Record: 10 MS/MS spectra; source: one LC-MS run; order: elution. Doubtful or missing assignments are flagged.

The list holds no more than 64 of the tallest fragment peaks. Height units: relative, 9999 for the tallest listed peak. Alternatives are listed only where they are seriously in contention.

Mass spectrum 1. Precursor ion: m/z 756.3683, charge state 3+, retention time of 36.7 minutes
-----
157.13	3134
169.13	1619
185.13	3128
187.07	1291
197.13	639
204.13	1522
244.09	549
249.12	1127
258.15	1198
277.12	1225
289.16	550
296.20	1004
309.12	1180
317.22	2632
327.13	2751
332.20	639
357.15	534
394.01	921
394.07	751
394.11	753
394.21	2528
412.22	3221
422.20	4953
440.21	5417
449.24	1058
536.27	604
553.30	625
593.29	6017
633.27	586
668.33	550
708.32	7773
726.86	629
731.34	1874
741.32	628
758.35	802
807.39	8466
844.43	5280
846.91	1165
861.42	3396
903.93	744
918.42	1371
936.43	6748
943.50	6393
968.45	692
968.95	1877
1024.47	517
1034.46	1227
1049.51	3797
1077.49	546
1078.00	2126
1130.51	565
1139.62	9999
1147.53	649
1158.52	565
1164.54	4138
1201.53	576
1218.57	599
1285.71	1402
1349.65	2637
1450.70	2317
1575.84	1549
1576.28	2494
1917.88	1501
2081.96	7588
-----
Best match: IAFENNQTGKDIEVDGSSSQK - secure
Cleavages seen: 15 of 20
Assignments: y8 807.39, y7 708.32, y9 936.43, y6 593.29, y11 1164.54, y10 1049.51, b2 185.13, y13 1349.65, y14 1450.70, y18-H2O 1917.88, y2-NH3 258.15, y16^2 846.91, y4 449.24, y17^2 903.93, y18^2 968.45, b3 332.20, y5 536.27, b11 1218.57, y20^2 1077.49, int(NNQ) 357.15

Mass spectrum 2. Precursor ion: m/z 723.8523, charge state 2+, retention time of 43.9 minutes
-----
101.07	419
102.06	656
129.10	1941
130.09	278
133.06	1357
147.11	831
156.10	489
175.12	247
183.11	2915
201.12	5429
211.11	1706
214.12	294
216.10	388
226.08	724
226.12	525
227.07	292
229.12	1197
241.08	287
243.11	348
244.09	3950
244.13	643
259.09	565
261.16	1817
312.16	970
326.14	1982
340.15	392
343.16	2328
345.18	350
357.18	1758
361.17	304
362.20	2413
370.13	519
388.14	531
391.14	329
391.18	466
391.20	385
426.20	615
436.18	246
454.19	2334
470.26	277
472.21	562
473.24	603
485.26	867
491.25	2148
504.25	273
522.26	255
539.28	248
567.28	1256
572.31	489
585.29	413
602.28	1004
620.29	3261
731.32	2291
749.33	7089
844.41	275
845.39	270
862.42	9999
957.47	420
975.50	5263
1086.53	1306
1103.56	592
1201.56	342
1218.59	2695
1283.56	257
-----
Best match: EVN[Deamidated]QLIEEETNK - secure
Cleavages seen: 10 of 11
Assignments: y7 862.42, y6 749.33, a2 201.12, y8 975.50, int(N[Deamidated]Q) 244.09, y5 620.29, y10 1218.59, y3 362.20, b4-H2O 454.19, int(VN[Deamidated]Q) 343.16, y6-H2O 731.32, y4 491.25, b3-H2O 326.14, y1-H2O 129.10, y2 261.16, int(N[Deamidated]QL) 357.18, b2-H2O 211.11, y9-NH3 1086.53, b5-H2O 567.28, b2 229.12, y5-H2O 602.28, int(LIEE) 485.26, y1 147.11, a1 102.06, y2-NH3 244.13, y4-H2O 473.24, y9 1103.56, int(EE) 259.09, b4 472.21, int(EEE) 388.14, int(EEE-H2O) 370.13, immonium Q 101.07, b5 585.29, int(TN) 216.10, y3-NH3 345.18, y10-NH3 1201.56, int(EE-H2O) 241.08, y1-NH3 130.09, int(N[Deamidated]QLI) 470.26, y7-H2O 844.41, y7-NH3 845.39, b11-NH3 1283.56

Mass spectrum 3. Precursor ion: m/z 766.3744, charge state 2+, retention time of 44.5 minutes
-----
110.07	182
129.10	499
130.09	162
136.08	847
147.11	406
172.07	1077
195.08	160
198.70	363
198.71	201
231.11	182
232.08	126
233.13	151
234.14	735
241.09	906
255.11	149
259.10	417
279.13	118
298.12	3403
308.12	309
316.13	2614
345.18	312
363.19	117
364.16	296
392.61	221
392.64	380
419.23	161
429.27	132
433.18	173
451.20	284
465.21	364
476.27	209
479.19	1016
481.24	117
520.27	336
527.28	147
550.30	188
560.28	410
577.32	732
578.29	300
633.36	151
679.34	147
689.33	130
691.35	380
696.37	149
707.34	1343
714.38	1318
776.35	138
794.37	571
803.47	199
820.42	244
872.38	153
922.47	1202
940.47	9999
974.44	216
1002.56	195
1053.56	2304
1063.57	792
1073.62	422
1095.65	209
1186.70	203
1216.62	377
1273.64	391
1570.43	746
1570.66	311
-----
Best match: [Carbamyl]-GASGYLPEHTLESK - probable
Cleavages seen: 12 of 13
Assignments: y8 940.47, b4-H2O 298.12, b4 316.13, y9 1053.56, int(PEHTLE) 707.34, y6 714.38, y8-H2O 922.47, b2 172.07, b5 479.19, b3-H2O 241.09, immonium Y 136.08, y2 234.14, y5 577.32, y1-H2O 129.10, b3 259.10, y1 147.11, y11 1273.64, y10 1216.62, int(PEHT) 465.21, y3-H2O 345.18, int(SGY) 308.12, int(PEHTL) 578.29, int(PEH) 364.16, a5 451.20, y4 476.27, immonium H 110.07, a3 231.11, y1-NH3 130.09, y6-H2O 696.37, y9^2 527.28, b7 689.33, y3 363.19, int(EHTL) 481.24

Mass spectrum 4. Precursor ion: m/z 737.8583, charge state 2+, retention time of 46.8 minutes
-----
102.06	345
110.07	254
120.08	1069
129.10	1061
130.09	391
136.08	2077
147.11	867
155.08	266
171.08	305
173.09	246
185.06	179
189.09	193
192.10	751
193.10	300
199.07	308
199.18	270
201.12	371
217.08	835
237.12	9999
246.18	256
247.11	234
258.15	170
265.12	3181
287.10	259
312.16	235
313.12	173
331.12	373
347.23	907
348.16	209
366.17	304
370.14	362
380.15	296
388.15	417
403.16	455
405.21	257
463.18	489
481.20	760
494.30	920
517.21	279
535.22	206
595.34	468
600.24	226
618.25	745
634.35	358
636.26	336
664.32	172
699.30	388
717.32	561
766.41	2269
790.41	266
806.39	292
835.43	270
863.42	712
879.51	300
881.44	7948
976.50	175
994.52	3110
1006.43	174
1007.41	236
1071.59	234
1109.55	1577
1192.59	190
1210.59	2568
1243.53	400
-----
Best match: TYTDIN[Deamidated]GNTFTVK - secure
Cleavages seen: 10 of 12
Assignments: a2 237.12, y8 881.44, b2 265.12, y9 994.52, y11 1210.59, y7 766.41, immonium Y 136.08, y10 1109.55, immonium F 120.08, y1-H2O 129.10, y4 494.30, y3 347.23, y1 147.11, int(TD) 217.08, b4 481.20, y8-H2O 863.42, b4-H2O 463.18, y5 595.34, int(N[Deamidated]GNT) 388.15, y1-NH3 130.09, int(TV) 201.12, int(TD-H2O) 199.07, b3 366.17, int(YTD) 380.15, int(N[Deamidated]GN) 287.10, y2 246.18, b2-H2O 247.11, b3-H2O 348.16, int(TD-CO) 189.09, y11-H2O 1192.59, y9-H2O 976.50

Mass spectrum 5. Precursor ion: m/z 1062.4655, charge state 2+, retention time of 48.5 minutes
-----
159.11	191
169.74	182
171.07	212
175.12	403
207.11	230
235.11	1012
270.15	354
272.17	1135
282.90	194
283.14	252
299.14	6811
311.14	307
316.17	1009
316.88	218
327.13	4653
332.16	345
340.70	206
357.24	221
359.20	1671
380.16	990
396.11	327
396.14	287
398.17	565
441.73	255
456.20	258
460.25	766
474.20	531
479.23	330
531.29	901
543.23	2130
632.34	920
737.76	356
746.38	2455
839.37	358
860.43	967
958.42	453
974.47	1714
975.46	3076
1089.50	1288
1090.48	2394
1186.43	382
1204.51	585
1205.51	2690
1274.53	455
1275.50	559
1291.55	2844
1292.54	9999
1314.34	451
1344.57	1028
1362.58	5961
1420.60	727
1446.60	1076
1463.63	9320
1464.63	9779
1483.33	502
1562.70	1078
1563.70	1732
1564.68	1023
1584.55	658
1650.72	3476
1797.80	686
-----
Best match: YYFSVTASDDN[Deamidated]NNTATSPR - probable / YYFSVTASDDNN[Deamidated]NTATSPR - outside chance
The doubt is over which residue is modified.
Cleavages seen: 16 of 18
Assignments (first sequence): y12 1292.54, y14 1464.63, a2 299.14, b2 327.13, y16 1650.72, y9 975.46, y11 1205.51, y7 746.38, y10 1090.48, b4-H2O 543.23, y15 1563.70, y3 359.20, y2 272.17, y14-H2O 1446.60, int(FS) 235.11, int(YFS-H2O) 380.16, y8 860.43, y6 632.34, y5 531.29, y4 460.25, y17 1797.80, int(YFS) 398.17, y12-NH3 1275.50, b3 474.20, y12-H2O 1274.53, y9-NH3 958.42, y1 175.12, y9-H2O^2 479.23, int(YF) 311.14, b3-H2O 456.20, int(YF-CO) 283.14, int(FS-CO) 207.11

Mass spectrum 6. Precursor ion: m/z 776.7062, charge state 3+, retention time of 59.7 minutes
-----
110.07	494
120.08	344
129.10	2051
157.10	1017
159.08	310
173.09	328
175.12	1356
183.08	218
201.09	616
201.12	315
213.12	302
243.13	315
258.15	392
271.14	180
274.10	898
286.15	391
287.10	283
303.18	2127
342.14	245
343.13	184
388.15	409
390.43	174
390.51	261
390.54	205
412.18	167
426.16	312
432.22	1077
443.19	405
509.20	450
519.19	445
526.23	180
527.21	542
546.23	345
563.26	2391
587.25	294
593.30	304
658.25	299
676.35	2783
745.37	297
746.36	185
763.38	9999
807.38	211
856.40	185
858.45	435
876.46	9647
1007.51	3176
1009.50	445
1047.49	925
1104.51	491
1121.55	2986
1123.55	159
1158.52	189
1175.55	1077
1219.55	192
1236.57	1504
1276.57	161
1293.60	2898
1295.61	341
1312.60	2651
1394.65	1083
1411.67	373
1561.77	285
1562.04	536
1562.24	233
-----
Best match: EALENGVAMVHQELNQC[Carbamidomethyl]LDR picked at isotope +2 - probable
Cleavages seen: 8 of 19
Assignments: y10 1312.60, y4 563.26, y1 175.12, y11-NH3 1394.65, y9 1175.55, y8 1047.49, b2 201.09, immonium H 110.07, y11 1411.67, y4-NH3 546.23, a2 173.09, b2-H2O 183.08, y13^2 807.38, y9-NH3 1158.52

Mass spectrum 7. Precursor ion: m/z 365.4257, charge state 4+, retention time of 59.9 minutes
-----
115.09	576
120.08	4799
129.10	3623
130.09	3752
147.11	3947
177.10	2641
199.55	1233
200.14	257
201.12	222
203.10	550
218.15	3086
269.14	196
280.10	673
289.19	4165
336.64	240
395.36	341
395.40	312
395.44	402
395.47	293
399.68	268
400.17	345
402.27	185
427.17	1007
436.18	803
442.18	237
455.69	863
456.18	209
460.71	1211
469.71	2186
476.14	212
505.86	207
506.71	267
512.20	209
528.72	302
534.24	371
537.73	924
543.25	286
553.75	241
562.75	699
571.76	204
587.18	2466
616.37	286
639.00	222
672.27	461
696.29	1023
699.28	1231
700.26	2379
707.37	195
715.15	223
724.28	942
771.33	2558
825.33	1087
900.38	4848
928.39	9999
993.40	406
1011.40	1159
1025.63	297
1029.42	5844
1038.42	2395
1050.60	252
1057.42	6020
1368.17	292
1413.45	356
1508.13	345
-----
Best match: GFSQEIVEEIAAK, carrying a calcium ion in place of two protons (+37.947 Da) at an undetermined site - probable
Assignments: b9 1057.42, a9 1029.42, immonium F 120.08, y3 289.19, y1 147.11, y1-NH3 130.09, y1-H2O 129.10, y2 218.15, a2 177.10, b5 587.18, b6 700.26, a6 672.27, y2-H2O 200.14, y2-NH3 201.12, y4 402.27

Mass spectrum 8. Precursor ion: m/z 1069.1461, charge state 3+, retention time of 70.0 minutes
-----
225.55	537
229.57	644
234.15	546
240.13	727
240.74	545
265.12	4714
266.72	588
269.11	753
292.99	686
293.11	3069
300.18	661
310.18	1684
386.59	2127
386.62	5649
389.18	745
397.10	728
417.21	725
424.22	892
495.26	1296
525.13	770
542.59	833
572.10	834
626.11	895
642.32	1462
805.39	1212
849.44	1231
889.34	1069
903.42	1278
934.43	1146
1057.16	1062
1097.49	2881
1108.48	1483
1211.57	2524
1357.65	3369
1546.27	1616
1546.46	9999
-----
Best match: YEEDKNTYDEAETEKFLYEYFANYK picked at isotope +3 - probable
Cleavages seen: 9 of 24
Assignments: a2 265.12, y10 1357.65, b2 293.11, y8 1097.49, y2 310.18, y5 642.32, y4 495.26, y6 805.39, y7 934.43, y3 424.22

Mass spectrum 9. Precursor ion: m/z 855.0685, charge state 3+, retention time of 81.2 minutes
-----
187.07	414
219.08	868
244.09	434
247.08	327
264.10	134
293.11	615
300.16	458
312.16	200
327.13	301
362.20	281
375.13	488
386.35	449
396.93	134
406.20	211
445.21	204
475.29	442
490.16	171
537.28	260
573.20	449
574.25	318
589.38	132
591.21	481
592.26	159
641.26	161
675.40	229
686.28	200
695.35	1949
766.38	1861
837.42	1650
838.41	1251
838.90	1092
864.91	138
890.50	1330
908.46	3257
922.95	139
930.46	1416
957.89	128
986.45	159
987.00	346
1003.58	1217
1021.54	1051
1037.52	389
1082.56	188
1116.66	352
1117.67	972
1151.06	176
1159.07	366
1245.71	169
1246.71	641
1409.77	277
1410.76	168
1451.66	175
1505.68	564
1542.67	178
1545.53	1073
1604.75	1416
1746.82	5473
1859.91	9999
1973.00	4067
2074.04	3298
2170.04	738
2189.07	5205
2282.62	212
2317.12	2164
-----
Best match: unidentified

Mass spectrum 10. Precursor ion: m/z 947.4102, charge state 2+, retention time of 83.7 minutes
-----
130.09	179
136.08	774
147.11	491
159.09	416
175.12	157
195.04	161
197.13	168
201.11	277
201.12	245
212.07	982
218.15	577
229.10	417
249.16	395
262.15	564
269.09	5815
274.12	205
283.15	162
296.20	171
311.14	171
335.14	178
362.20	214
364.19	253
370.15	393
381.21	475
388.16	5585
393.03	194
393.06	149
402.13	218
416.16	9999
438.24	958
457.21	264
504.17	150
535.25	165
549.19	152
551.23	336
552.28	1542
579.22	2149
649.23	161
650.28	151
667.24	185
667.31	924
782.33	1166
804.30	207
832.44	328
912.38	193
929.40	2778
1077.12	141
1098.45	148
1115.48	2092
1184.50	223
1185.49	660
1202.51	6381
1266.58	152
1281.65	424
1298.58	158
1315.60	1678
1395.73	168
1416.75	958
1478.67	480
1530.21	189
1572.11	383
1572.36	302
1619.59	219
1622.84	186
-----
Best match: N[Ammonia-loss]NGFYISWFDDNGYAK - outside chance / NN[Ammonia-loss]GFYISWFDDNGYAK - outside chance
The doubt is over which residue is modified.
Assignments (first sequence): b4 416.16, y10 1202.51, b3 269.09, a4 388.16, y8 929.40, b5 579.22, y9 1115.48, y11 1315.60, y5 552.28, y7 782.33, b2 212.07, y4 438.24, y6 667.31, immonium Y 136.08, y10-NH3 1185.49, y2 218.15, y1 147.11, y12 1478.67, y3 381.21, immonium W 159.09, a5 551.23, y3-NH3 364.19, y2-NH3 201.12, y10-H2O 1184.50, int(DDNG) 402.13, int(SW) 274.12, y8-NH3 912.38, y1-NH3 130.09, int(NGY) 335.14, int(FY) 311.14, y5-NH3 535.25, int(FY-CO) 283.15, b2-NH3 195.04, y11-NH3 1298.58, y6-NH3 650.28, y9-NH3 1098.45

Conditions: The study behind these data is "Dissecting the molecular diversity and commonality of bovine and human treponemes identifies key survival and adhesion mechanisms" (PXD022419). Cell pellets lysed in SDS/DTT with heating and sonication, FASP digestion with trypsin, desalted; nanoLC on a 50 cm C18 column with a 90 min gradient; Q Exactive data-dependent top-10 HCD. Recorded for this sample: organism: Treponema phagedenis; material: cell pellet. The protein sample was treated with trypsin for digestion. The peptides were measured on Q Exactive.